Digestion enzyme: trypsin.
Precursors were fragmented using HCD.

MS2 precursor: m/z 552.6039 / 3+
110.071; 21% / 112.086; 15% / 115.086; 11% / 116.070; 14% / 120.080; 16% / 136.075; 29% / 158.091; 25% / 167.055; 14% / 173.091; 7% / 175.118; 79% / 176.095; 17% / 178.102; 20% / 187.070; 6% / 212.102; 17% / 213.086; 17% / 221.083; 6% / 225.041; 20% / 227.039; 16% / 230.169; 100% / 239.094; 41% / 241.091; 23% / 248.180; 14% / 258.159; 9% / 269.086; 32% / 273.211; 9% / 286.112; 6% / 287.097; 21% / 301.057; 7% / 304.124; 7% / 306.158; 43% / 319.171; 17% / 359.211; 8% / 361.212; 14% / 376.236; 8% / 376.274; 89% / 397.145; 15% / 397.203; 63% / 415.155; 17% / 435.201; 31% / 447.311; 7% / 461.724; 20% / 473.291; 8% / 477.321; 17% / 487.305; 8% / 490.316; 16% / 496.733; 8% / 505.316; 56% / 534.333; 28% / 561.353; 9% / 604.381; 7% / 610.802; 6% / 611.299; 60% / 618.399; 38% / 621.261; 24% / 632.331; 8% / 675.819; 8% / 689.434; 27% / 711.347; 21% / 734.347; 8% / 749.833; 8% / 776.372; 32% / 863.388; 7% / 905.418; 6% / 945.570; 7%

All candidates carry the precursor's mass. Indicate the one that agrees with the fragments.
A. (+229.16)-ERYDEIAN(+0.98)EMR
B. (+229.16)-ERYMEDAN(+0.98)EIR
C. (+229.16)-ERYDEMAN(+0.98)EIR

A. Matched b and y fragment ions: 12 for A, 3 for B and 7 for C.

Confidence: almost certain
Fragment ions:
112.086: imm. R-NH3
136.075: imm. Y
158.091: y1-NH3
175.118: y1
230.169: whole tag
258.159: b2^2
306.158: y2
359.211: b1
397.203: b4^2
435.201: y3
461.724: b5^2
611.299: b8^2
621.261: y5
675.819: b9^2
734.347: y6
776.372: b4-NH3
863.388: y7
905.418: b5-NH3